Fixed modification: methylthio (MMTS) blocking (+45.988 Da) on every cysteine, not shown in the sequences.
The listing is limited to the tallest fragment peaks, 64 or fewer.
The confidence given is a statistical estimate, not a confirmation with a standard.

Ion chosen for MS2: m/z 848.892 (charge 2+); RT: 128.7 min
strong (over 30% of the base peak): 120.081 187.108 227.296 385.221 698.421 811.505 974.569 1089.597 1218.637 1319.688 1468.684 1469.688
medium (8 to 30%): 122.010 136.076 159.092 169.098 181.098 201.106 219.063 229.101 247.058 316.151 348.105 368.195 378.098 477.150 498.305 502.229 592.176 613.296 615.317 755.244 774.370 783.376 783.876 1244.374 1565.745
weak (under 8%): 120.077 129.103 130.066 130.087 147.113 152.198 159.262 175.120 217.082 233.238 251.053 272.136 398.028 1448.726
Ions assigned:
175.120 y1+
272.136 y2+
385.221 y3+
498.305 y4+
698.421 y6+
811.505 y7+
974.569 y8+
1089.597 y9+
1218.637 y10+
1319.688 y11+
1468.684 y12+
1565.745 y13+
783.376 y13++
229.101 b2+
378.098 b3+
368.195 y3-NH3+
774.370 y13-H2O++
201.106 a2+
219.063 int PC-CO
247.058 int PC
251.053 int CT
348.105 int PCT
477.150 int PCTE
592.176 int PCTED
755.244 int PCTEDY
136.076 Imm-Y
783.876 y13++ isotope
1469.688 y12+ isotope
First choice: MPCTEDYLSLILN[-17.0265]R (75%)
Measured neutral mass: 1695.769 Da

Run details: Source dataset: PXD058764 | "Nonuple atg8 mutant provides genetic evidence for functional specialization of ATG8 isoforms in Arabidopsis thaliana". This one is from Arabidopsis thaliana. Experimental condition: strain: Col-0; material: seedlings, 7-day-old; extract: streptavidin pull-down of biotinylated proteins, on-bead trypsin digest. Cleaved with trypsin. Instrument: Orbitrap Exploris 480, HCD.